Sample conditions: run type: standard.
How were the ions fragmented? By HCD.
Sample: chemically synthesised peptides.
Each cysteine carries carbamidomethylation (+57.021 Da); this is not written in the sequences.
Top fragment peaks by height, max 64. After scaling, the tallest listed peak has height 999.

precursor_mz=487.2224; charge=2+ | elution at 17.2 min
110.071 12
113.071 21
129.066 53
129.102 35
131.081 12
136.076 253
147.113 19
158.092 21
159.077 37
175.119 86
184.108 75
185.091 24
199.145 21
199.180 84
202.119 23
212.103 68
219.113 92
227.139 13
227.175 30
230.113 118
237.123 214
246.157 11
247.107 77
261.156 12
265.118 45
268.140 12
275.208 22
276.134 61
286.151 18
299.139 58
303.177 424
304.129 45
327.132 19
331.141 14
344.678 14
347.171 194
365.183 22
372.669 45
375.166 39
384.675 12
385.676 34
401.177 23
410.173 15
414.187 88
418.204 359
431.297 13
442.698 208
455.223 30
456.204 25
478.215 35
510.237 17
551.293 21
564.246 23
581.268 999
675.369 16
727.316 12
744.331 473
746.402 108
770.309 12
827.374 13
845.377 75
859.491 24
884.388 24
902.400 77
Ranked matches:
1. AGTYYDGAR (99%)
Calculated mass: 972.4301 Da | Bonds covered: 8 of 8
Peaks accounted for: 129.066 [b2], 131.081 [internal-GT-CO], 136.076 [imm Y], 158.092 [y1-NH3], 159.077 [internal-GT], 175.119 [y1], 202.119 [a3], 212.103 [b3-H2O], 230.113 [b3], 237.123 [internal-TY-CO], 246.157 [y2], 247.107 [internal-TY-H2O], 265.118 [internal-TY], 286.151 [y3-NH3], 299.139 [internal-YY-CO], 303.177 [y3], 327.132 [internal-YY], 372.669 [y6++], 375.166 [b4-H2O], 401.177 [y4-NH3], 414.187 [y7-H2O++], 418.204 [y4], 442.698 [y8-H2O++], 478.215 [precursor-H2O++], 564.246 [y5-NH3], 581.268 [y5], 744.331 [y6], 827.374 [y7-H2O], 845.377 [y7], 884.388 [y8-H2O], 902.400 [y8]